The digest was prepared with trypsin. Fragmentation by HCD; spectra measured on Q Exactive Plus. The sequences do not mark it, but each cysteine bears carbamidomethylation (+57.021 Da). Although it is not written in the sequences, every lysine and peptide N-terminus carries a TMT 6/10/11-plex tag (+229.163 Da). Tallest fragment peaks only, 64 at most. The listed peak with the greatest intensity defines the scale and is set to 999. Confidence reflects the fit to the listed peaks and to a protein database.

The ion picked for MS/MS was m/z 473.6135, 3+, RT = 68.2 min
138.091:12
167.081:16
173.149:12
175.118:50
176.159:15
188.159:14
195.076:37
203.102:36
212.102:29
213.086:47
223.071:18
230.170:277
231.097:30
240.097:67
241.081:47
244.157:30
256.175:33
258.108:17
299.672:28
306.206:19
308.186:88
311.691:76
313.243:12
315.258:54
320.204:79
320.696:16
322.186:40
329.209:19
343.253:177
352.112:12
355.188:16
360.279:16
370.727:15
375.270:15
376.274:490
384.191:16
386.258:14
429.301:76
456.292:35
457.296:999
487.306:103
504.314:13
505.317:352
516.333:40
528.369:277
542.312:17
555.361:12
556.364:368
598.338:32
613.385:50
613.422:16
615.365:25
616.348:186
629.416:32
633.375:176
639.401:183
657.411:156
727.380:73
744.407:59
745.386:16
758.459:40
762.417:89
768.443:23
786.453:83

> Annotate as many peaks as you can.
y1 +K at 376.274, y2 +E at 505.317, y3 +Q at 633.375, y4 +E at 762.417, b1 +L at 343.253, b2 +N at 457.296, b3 +V at 556.364, b4 +T at 657.411, b5 +E at 786.453, y2-H2O at 487.306, y2-H2O²⁺ at 244.157, y3-H2O at 615.365, y3-NH3 at 616.348, y3-H2O²⁺ at 308.186, y4-H2O at 744.407, y4-NH3 at 745.386, b4-H2O at 639.401, b5-H2O at 768.443, a1 at 315.258, a2 at 429.301, a3 at 528.369, a4 at 629.416, a5 at 758.459, internal TE-CO at 203.102, internal TE-H2O at 213.086, internal TE at 231.097, internal EQ-H2O at 240.097, internal EQ at 258.108, tag ion at 230.170

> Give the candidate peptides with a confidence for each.
LNVTEQEK
Confidence: secure, 99%

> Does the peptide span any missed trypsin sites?
Missed cleavages: none.

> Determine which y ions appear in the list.
y1, y2, y3 and y4.